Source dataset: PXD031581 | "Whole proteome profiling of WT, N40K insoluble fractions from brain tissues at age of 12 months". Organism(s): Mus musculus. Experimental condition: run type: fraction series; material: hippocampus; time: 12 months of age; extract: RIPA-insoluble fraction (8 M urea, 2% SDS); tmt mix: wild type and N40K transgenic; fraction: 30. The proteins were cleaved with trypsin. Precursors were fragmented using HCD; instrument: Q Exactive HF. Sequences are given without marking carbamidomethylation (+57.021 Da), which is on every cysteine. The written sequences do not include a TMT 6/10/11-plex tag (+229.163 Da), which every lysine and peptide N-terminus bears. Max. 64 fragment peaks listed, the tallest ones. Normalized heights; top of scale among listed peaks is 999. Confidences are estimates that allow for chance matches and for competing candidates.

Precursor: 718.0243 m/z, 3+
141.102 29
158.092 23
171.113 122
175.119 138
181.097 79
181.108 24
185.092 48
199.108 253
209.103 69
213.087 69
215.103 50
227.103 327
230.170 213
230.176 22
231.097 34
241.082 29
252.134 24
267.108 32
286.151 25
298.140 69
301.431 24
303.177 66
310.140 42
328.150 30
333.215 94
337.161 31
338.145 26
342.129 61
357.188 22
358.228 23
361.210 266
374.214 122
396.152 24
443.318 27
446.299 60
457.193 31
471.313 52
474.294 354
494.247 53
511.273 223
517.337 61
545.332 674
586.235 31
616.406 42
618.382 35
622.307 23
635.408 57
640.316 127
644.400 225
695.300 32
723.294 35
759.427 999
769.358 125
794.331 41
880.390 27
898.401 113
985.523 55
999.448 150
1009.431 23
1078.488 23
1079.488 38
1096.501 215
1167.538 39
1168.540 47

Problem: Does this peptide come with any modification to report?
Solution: The answer is no.

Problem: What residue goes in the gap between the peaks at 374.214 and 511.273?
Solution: Observed difference: 137.059. Matching residue: histidine (H). Residue mass: 137.059.

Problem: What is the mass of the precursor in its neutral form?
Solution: 2151.051 Da, where the mass equals 3 times (m/z − 1.00728).

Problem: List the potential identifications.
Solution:
1) MLAVDPEAPTEEEHAQR [0.99]

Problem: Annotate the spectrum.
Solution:
mz,ion
175.119,y1
303.177,y2
374.214,y3
511.273,y4
640.316,y5
769.358,y6
898.401,y7
999.448,y8
1096.501,y9
1167.538,y10
361.210,b1
474.294,b2
545.332,b3
644.400,b4
759.427,b5
985.523,b7
158.092,y1-NH3
286.151,y2-NH3
357.188,y3-NH3
494.247,y4-NH3
622.307,y5-H2O
880.390,y7-H2O
1078.488,y9-H2O
333.215,a1
446.299,a2
517.337,a3
616.406,a4
171.113,internal AV
181.097,internal PT-H2O
181.108,internal HA-CO
185.092,internal DP-CO
199.108,internal PT
209.103,internal HA
213.087,internal DP
215.103,internal VD
227.103,internal PE
231.097,internal TE
267.108,internal EH
298.140,internal PEA
310.140,internal PTE-H2O
328.150,internal PTE
337.161,internal HAQ
338.145,internal EHA
342.129,internal DPE
396.152,internal EEH
457.193,internal PTEE
586.235,internal PTEEE
723.294,internal PTEEEH
230.170,cleaved tag
1168.540,y10 iso1

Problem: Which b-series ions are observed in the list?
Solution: b1, b2, b3, b4, b5 and b7.

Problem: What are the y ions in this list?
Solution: y1, y2, y3, y4, y5, y6, y7, y8, y9 and y10.

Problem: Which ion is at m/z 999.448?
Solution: Peak m/z 999.448 -> y8: the last 8 residues (TEEEHAQR), charge 1+.

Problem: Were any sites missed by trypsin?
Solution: Missed cleavages: none.